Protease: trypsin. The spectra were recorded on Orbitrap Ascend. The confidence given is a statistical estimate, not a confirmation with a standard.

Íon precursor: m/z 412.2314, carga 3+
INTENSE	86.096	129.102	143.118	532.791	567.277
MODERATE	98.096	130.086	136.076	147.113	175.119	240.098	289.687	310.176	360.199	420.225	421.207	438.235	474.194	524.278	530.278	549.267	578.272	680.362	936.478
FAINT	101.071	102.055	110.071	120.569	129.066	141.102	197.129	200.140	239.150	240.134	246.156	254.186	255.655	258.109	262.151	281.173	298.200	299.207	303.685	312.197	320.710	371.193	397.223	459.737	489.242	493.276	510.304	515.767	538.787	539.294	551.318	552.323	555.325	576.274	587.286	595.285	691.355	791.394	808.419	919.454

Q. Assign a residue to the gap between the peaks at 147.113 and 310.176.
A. The gap equals 163.063 and corresponds to tyrosine (Y), which has a residue mass of 163.063.

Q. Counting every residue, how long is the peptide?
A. 9 residues.

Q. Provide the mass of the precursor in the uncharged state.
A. 1233.672 Da, where the mass equals 3 times (m/z − 1.00728).

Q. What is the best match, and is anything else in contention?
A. (cam)-IKQQIEQYK - very likely, 85%

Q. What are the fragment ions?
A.
86.096	imm. L/I
101.071	imm. Q
102.055	imm. E
129.102	y1-H2O
130.086	y1-NH3
136.076	imm. Y
141.102	b2-H2O 2+
143.118	a1
147.113	y1
240.098	internal EQ-H2O
258.109	internal EQ
299.207	b2
310.176	y2
371.193	internal QIE
420.225	y3-H2O
421.207	y3-NH3
438.235	y3
459.737	y7-H2O 2+
524.278	y8-NH3 2+
532.791	y8 2+
549.267	y4-H2O
555.325	b4
567.277	y4
680.362	y5
791.394	y6-NH3
808.419	y6
919.454	y7-NH3
936.478	y7

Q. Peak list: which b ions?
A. b2 and b4.

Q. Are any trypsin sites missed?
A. 1: after K2.

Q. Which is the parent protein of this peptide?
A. Chromosome condensation protein dpy-27 (dpy-27, P48996), residues 892 to 900.